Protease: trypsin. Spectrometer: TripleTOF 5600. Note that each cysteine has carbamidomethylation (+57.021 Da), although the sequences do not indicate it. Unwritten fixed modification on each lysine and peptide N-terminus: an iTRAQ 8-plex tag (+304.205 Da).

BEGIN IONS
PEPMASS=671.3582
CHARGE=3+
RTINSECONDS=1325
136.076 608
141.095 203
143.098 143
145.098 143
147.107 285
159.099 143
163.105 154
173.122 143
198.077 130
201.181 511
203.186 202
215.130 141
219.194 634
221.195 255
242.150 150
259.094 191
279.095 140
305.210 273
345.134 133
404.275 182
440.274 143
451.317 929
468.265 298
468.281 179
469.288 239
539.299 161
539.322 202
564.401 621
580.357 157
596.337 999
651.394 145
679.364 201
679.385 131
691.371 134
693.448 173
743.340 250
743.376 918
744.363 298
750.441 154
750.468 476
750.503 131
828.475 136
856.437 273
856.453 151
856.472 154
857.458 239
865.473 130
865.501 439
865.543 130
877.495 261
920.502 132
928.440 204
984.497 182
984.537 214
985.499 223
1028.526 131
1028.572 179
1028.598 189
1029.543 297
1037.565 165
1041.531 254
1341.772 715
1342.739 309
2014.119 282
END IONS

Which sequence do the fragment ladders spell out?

Precursor m/z 671.3582, charge 3+, neutral mass 2011.053 Da.

Beginning at water plus a proton (19.018), read the y ions from the C-terminus:
y1 451.317: +432.299 = K(+304.21)
y2 564.401: +113.084 = L/I
y3 693.448: +129.047 = E
y4 750.468: +57.020 = G
y5 865.501: +115.033 = D
y6 1028.572: +163.071 = Y
From: last y ion; to: whole peptide (MH+); difference: 983.49 = an unread stretch

Start at 1.007 (a proton) and follow the b series from the N-terminus:
b1 468.281: +467.274 = Y with the terminal +304.21
b2 539.322: +71.041 = A
b3 596.337: +57.015 = G
b4 743.376: +147.039 = M(+15.99)
b5 856.453: +113.077 = L/I
b6 984.497: +128.044 = Q

The matching sequence is YAGM[Oxidation]LQYDGELK, which has a calculated mass of 2011.055 Da. Note that the steps do not separate L from I.

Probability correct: 99%
Annotated peaks: b3 596.337 | y1 451.317 | b4 743.376 | y2 564.401 | Y immonium 136.076 | y4 750.468 | y5 865.501 | b6 iso1 985.499 | b2 539.322 | b6 984.497 | y6 1028.572 | b1 468.281 | y3 693.448 | b5 856.453 | a1 440.274